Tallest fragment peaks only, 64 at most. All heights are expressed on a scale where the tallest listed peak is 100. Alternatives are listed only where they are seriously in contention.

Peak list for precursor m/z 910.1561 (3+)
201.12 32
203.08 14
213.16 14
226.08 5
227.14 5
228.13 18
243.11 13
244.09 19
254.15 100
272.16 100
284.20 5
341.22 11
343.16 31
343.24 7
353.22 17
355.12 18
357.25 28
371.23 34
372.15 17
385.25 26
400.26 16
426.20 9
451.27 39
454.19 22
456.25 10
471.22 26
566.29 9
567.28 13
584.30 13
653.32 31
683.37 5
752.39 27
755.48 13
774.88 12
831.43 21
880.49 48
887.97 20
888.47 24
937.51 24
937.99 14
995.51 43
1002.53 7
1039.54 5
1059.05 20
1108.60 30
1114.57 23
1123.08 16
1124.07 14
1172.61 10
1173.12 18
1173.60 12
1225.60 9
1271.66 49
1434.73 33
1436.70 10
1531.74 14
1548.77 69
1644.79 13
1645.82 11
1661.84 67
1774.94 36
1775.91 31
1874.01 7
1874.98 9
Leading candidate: ISALVQNEVILNYYIDKVSDLYR [99%]
Modified residues: none
Calculated mass: 2727.4483 Da
Backbone bonds with an ion: 18 of 22
Neutral mass: 2727.446 Da
Order taken from the database: I1-S2, N7-E8, L21-R23
What each peak is:
b2: 201.12
int(LV): 213.16
int(NE-H2O): 226.08
int(VQ): 228.13
int(QN): 243.11
int(NE): 244.09
b3-H2O: 254.15
b3: 272.16
int(ALV): 284.20
int(LVQ): 341.22
int(NEV): 343.16
a4: 357.25
int(SALV): 371.23
int(QNE): 372.15
b4: 385.25
y3: 451.27
int(NEVI): 456.25
int(VQNE): 471.22
y4: 566.29
y5: 653.32
y6: 752.39
y12 2+: 774.88
y13 2+: 831.43
y7: 880.49
y14 2+: 887.97
y14 2+ isotope: 888.47
y15 2+: 937.51
y8: 995.51
y17 2+: 1059.05
y9: 1108.60
y18-NH3 2+: 1114.57
y18 2+: 1123.08
y19 2+: 1172.61
y19 2+ isotope: 1173.12
y10: 1271.66
y11: 1434.73
y12-NH3: 1531.74
y12: 1548.77
y13: 1661.84
y14: 1774.94
y15: 1874.01

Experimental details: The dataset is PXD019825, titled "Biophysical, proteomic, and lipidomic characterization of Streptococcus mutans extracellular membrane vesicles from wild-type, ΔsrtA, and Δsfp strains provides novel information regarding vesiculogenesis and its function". The sample derives from Streptococcus mutans serotype C. Experimental condition: material: cytoplasmic membrane; medium: Terleckyj defined medium; genotype: srtA deletion. The sample was digested using trypsin. The peptides were measured on Q Exactive HF.